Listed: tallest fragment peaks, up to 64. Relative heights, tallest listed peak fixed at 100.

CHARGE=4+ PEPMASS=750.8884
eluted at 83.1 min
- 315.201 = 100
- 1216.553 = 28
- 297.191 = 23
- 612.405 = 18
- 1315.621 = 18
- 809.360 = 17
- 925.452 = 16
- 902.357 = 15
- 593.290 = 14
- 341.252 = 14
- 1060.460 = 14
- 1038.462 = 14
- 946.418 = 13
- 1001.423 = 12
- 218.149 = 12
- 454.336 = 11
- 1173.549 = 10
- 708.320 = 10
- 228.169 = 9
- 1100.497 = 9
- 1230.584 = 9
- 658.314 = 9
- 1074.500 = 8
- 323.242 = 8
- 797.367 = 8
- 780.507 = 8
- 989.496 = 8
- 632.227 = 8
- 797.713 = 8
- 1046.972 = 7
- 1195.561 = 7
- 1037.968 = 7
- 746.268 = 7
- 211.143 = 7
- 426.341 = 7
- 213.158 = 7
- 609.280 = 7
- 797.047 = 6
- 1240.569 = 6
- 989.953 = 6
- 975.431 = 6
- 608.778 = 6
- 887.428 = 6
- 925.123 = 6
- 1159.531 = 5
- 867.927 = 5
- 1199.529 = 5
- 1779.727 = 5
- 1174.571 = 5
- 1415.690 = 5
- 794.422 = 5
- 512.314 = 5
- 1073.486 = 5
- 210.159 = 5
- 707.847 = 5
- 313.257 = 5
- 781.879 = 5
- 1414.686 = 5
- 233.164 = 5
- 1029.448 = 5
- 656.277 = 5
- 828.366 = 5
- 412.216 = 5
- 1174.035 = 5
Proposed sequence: KVIISAPAKN(deam)EDATFVVGVNHTDYDPAK
How sure: 55%
Neutral mass: 2999.524 Da
Matched peaks:
- 315.201 = 100 = y3
- 1216.553 = 28 = y11
- 297.191 = 23 = y3-H2O
- 612.405 = 18 = b6
- 1315.621 = 18 = y12
- 809.360 = 17 = y7
- 925.452 = 16 = y26+++ isotope
- 902.357 = 15 = unassigned
- 593.290 = 14 = y5
- 341.252 = 14 = b3
- 1060.460 = 14 = y9
- 1038.462 = 14 = y19-NH3++
- 946.418 = 13 = y8
- 1001.423 = 12 = unassigned
- 218.149 = 12 = y2
- 454.336 = 11 = b4
- 1173.549 = 10 = unassigned
- 708.320 = 10 = y6
- 228.169 = 9 = b2
- 1100.497 = 9 = unassigned
- 1230.584 = 9 = y23++
- 658.314 = 9 = y12++
- 1074.500 = 8 = unassigned
- 323.242 = 8 = b3-H2O
- 797.367 = 8 = unassigned
- 780.507 = 8 = unassigned
- 989.496 = 8 = unassigned
- 632.227 = 8 = unassigned
- 797.713 = 8 = unassigned
- 1046.972 = 7 = y19++
- 1195.561 = 7 = unassigned
- 1037.968 = 7 = y19-H2O++
- 746.268 = 7 = unassigned
- 211.143 = 7 = b2-NH3
- 426.341 = 7 = a4
- 213.158 = 7 = int. VI
- 609.280 = 7 = y11++ isotope
- 797.047 = 6 = y22+++
- 1240.569 = 6 = unassigned
- 989.953 = 6 = unassigned
- 975.431 = 6 = unassigned
- 608.778 = 6 = y11++
- 887.428 = 6 = y25+++
- 925.123 = 6 = y26+++
- 1159.531 = 5 = y10
- 867.927 = 5 = unassigned
- 1199.529 = 5 = y11-NH3
- 1779.727 = 5 = unassigned
- 1174.571 = 5 = unassigned
- 1415.690 = 5 = y13 isotope
- 794.422 = 5 = unassigned
- 512.314 = 5 = b10++
- 1073.486 = 5 = unassigned
- 210.159 = 5 = b2-H2O
- 707.847 = 5 = y13++
- 313.257 = 5 = a3
- 781.879 = 5 = unassigned
- 1414.686 = 5 = y13
- 233.164 = 5 = unassigned
- 1029.448 = 5 = unassigned
- 656.277 = 5 = unassigned
- 828.366 = 5 = unassigned
- 412.216 = 5 = y4-H2O
- 1174.035 = 5 = unassigned

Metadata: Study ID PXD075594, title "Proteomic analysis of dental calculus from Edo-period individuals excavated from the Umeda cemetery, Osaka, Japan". Experimental condition: organism: Homo sapiens; material: dental calculus (archaeological). Digested with trypsin. MS2 spectra: HCD, acquired on Q Exactive Plus.